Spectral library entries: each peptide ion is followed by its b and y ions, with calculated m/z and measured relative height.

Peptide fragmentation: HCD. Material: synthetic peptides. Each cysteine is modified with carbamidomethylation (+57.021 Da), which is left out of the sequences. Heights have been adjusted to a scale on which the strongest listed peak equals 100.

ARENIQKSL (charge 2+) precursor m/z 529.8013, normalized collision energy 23
#1 132.102:1 <y1>
#2 219.134:33 <y2>
#3 228.146:2 <b2>
#4 292.661:3 <b5²⁺>
#5 347.229:26 <y3>
#6 356.690:5 <b6²⁺>
#7 357.188:3 <b3>
#8 420.738:22 <b7²⁺>
#9 464.254:87 <b8²⁺>
#10 471.231:5 <b4>
#11 475.287:7 <y4>
#12 584.315:34 <b5>
#13 588.372:2 <y5>
#14 712.374:100 <b6>
#15 831.457:2 <y7>
#16 840.469:42 <b7>

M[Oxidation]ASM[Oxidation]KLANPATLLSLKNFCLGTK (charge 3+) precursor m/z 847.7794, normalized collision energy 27
#1 147.113:27 <y1>
#2 219.080:32 <b2>
#3 248.160:20 <y2>
#4 305.182:39 <y3>
#5 306.112:12 <b3>
#6 418.266:12 <y4>
#7 420.208:7 <y7²⁺>
#8 440.207:5 <b8²⁺>
#9 453.147:10 <b4>
#10 484.255:7 <y8²⁺>
#11 488.733:20 <b9²⁺>
#12 524.252:29 <b10²⁺>
#13 540.797:10 <y9²⁺>
#14 574.776:51 <b11²⁺>
#15 578.297:20 <y5>
#16 581.242:15 <b5>
#17 584.313:27 <y10²⁺>
#18 631.318:37 <b12²⁺>
#19 640.855:20 <y11²⁺>
#20 687.860:10 <b13²⁺>
#21 694.326:15 <b6>
#22 697.397:22 <y12²⁺>
#23 725.365:20 <y6>
#24 731.376:10 <b14²⁺>
#25 747.921:17 <y13²⁺>
#26 765.363:15 <b7>
#27 831.966:37 <y15²⁺>
#28 839.408:100 <y7>
#29 879.406:44 <b8>
#30 888.987:20 <y16²⁺>
#31 908.987:15 <b17²⁺>
#32 924.506:63 <y17²⁺>
#33 967.503:68 <y8>
#34 981.048:63 <y18²⁺>
#35 982.521:17 <b18²⁺>
#36 1045.096:29 <y19²⁺>
#37 1047.496:12 <b10>
#38 1062.536:12 <b19²⁺>
#39 1080.587:34 <y9>
#40 1118.613:12 <y20²⁺>
#41 1147.589:10 <b21²⁺>
#42 1162.129:17 <y21²⁺>
#43 1167.619:93 <y10>
#44 1197.648:10 <y22²⁺>
#45 1261.628:7 <b12>
#46 1280.703:41 <y11>
#47 1393.787:17 <y12>
#48 1494.835:15 <y13>

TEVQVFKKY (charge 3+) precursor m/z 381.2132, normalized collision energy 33
#1 182.081:30 <y1>
#2 231.098:48 <b2>
#3 310.176:100 <y2>
#4 330.166:8 <b3>
#5 342.708:4 <y5²⁺>
#6 406.737:11 <y6²⁺>
#7 438.271:45 <y3>
#8 456.271:11 <y7²⁺>
#9 458.225:2 <b4>
#10 520.792:4 <y8²⁺>
#11 585.340:45 <y4>
#12 684.408:34 <y5>
#13 812.466:13 <y6>

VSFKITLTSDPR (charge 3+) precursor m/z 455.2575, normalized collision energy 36
#1 175.119:12 <y1>
#2 187.108:2 <b2>
#3 272.172:100 <y2>
#4 474.231:3 <y4>
#5 575.278:5 <y5>
#6 575.355:2 <b5>
#7 676.403:3 <b6>
#8 688.362:2 <y6>
#9 789.410:5 <y7>
#10 902.494:4 <y8>

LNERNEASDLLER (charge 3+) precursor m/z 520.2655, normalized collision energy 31
#1 175.119:11 <y1>
#2 228.134:13 <b2>
#3 265.668:5 <y4²⁺>
#4 304.162:19 <y2>
#5 314.164:2 <b5²⁺>
#6 366.698:3 <y6²⁺>
#7 378.685:15 <b6²⁺>
#8 414.204:11 <b7²⁺>
#9 417.246:51 <y3>
#10 457.720:2 <b8²⁺>
#11 513.278:5 <b4>
#12 515.233:5 <b9²⁺>
#13 530.330:41 <y4>
#14 601.810:10 <y10²⁺>
#15 645.357:39 <y5>
#16 666.331:52 <y11²⁺>
#17 723.353:100 <y12²⁺>
#18 732.389:75 <y6>
#19 756.363:19 <b6>
#20 803.426:14 <y7>
#21 827.401:14 <b7>
#22 914.433:3 <b8>
#23 1029.460:13 <b9>

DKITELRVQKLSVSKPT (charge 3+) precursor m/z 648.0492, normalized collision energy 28
#1 217.118:100 <y2>
#2 244.129:40 <b2>
#3 345.213:5 <y3>
#4 357.213:25 <b3>
#5 432.245:2 <y4>
#6 458.261:2 <b4>
#7 587.304:2 <b5>
#8 606.359:8 <b10²⁺>
#9 618.346:8 <y6>
#10 621.880:2 <y11²⁺>
#11 662.901:10 <b11²⁺>
#12 678.422:15 <y12²⁺>
#13 706.417:5 <b12²⁺>
#14 731.430:5 <y7>
#15 742.943:15 <y13²⁺>
#16 755.951:8 <b13²⁺>
#17 793.467:67 <y14²⁺>
#18 799.467:8 <b14²⁺>
#19 850.009:50 <y15²⁺>
#20 863.515:43 <b15²⁺>

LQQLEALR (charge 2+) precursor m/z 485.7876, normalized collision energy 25
#1 175.119:5 <y1>
#2 242.150:58 <b2>
#3 288.203:4 <y2>
#4 359.240:11 <y3>
#5 365.216:3 <y6²⁺>
#6 370.208:13 <b3>
#7 429.246:11 <y7²⁺>
#8 483.293:2 <b4>
#9 488.283:20 <y4>
#10 601.367:30 <y5>
#11 729.425:100 <y6>
#12 857.484:4 <y7>

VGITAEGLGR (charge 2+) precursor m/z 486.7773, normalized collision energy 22
#1 157.097:7 <b2>
#2 175.119:1 <y1>
#3 232.140:7 <y2>
#4 270.181:23 <b3>
#5 345.224:3 <y3>
#6 352.190:5 <y7²⁺>
#7 371.229:16 <b4>
#8 402.246:27 <y4>
#9 408.732:31 <y8²⁺>
#10 437.243:4 <y9²⁺>
#11 442.266:9 <b5>
#12 531.289:35 <y5>
#13 571.309:7 <b6>
#14 602.326:47 <y6>
#15 703.373:100 <y7>
#16 741.414:3 <b8>
#17 816.457:9 <y8>
#18 873.479:24 <y9>